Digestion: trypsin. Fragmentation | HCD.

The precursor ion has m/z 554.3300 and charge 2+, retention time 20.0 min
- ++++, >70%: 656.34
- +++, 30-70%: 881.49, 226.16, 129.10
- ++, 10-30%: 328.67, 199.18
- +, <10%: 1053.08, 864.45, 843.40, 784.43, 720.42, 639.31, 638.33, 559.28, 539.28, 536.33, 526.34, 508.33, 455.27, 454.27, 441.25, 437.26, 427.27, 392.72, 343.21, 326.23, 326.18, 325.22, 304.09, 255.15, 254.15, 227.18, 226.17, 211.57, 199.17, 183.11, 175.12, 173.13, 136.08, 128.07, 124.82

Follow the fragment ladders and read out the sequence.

Precursor (2+) at m/z 554.3300: neutral mass 1106.645 Da.

y series, C-terminal end first, starting from the mass of water plus a proton (19.018):
y1 175.12: +156.10 = R
y3 343.21: +168.09 = tentatively A + P, order unknown
y5 559.28: +216.07 = tentatively D + T, or E + S, order unknown
y6 656.34: +97.06 = P
y7 784.43: +128.09 = K
y8 881.49: +97.06 = P
Intact peptide (MH+) less the final y ion: 226.16 = a mass that would fit L/I + L/I

Together the steps give <gap 226.16>PKP<gap 216.07><gap 168.09>R, with each open stretch written as its mass.

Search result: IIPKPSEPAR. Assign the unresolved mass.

The gap of 226.16 is II, calculated 226.168.
The gap of 216.07 is SE, calculated 216.075.
The gap of 168.09 is PA, calculated 168.090.
Peptide mass: 1106.645 Da (calculated).

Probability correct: 99%
Assignments:
175.12	y1
343.21	y3
559.28	y5
656.34	y6
328.67	y6++
784.43	y7
392.72	y7++
881.49	y8
441.25	y8++
227.18	b2
326.18	y3-NH3
638.33	y6-H2O
639.31	y6-NH3
864.45	y8-NH3
199.18	a2
226.16	internal PK
539.28	internal PKPSE